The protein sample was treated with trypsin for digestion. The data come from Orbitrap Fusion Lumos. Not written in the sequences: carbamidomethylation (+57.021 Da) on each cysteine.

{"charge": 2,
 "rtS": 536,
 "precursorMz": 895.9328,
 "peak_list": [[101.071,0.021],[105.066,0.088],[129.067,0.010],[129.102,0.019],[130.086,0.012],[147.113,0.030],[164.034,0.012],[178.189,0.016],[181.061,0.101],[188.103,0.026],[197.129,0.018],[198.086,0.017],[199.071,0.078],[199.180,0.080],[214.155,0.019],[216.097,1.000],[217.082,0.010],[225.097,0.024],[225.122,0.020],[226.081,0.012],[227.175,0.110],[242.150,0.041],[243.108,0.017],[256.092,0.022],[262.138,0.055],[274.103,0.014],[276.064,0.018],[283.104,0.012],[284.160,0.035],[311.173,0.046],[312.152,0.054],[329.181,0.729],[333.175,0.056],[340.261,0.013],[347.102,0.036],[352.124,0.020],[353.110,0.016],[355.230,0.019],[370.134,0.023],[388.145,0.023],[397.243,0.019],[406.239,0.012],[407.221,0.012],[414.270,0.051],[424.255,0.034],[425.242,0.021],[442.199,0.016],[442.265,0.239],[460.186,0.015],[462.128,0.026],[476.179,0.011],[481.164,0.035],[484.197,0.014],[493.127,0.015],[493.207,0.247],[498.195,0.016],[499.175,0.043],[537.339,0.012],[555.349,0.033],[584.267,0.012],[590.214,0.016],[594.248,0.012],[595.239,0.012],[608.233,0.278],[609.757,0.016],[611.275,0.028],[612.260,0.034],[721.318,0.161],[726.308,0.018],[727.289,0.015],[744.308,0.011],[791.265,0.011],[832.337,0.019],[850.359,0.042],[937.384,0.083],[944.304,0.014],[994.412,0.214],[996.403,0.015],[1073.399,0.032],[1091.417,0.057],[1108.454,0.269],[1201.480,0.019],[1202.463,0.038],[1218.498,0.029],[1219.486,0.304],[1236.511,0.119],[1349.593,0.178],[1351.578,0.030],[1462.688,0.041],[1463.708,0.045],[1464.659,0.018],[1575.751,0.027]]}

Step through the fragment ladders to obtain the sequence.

Precursor record: m/z 895.9328 | charge 2+ | neutral mass 1789.851 Da.

The y series is read from the C-terminus and starts from water plus a proton (19.018):
y1 147.113: +128.095 = K
y2 262.138: +115.025 = D
y3 333.175: +71.037 = A
y4 493.207: +160.032 = C(+57.02)
y5 608.233: +115.026 = D
y6 721.318: +113.085 = L/I
y7 850.359: +129.041 = E
y8 937.384: +87.025 = S
y9 994.412: +57.028 = G
y10 1108.454: +114.042 = N
y11 1236.511: +128.057 = Q
y12 1349.593: +113.082 = L/I
y13 1462.688: +113.095 = L/I
Difference between MH+ and the last y ion: 328.17 = unidentified residues

Reading from the N-terminal end, the b series starts at a proton (1.007):
b2 216.097: +215.090 = a gap (could be N + T, or Q + S, in either order)
b3 329.181: +113.084 = L/I
b4 442.265: +113.084 = L/I
b5 555.349: +113.084 = L/I

Partial sequence: {215.090}LLLQNGSELDCADK. L stands for leucine or isoleucine, which have the same mass.

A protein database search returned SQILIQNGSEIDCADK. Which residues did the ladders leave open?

- SQ: calculated 215.091, observed 215.090
The whole peptide comes to 1789.852 Da, against 1789.851 measured.

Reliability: 0.99
Marked peaks:
  147.113 y1 +K
  262.138 y2 +D
  333.175 y3 +A
  493.207 y4 +C
  608.233 y5 +D
  721.318 y6 +I
  850.359 y7 +E
  937.384 y8 +S
  994.412 y9 +G
  1108.454 y10 +N
  1236.511 y11 +Q
  1349.593 y12 +I
  1462.688 y13 +L
  1575.751 y14 +I
  216.097 b2 +SQ
  329.181 b3 +I
  442.265 b4 +L
  555.349 b5 +I
  129.102 y1-H2O
  130.086 y1-NH3
  476.179 y4-NH3
  1218.498 y11-H2O
  1219.486 y11-NH3
  609.757 y11-H2O^2
  198.086 b2-H2O
  199.071 b2-NH3
  311.173 b3-H2O
  312.152 b3-NH3
  424.255 b4-H2O
  425.242 b4-NH3
  537.339 b5-H2O
  188.103 a2
  414.270 a4
  199.180 IL-CO internal
  214.155 QI-CO internal
  217.082 SE internal
  227.175 IL internal
  242.150 QI internal
  243.108 QN internal
  256.092 GSE-H2O internal
  274.103 GSE internal
  276.064 DC internal
  340.261 ILI internal
  347.102 DCA internal
  388.145 NGSE internal
  460.186 IDCA internal
  462.128 DCAD internal
  101.071 Q immonium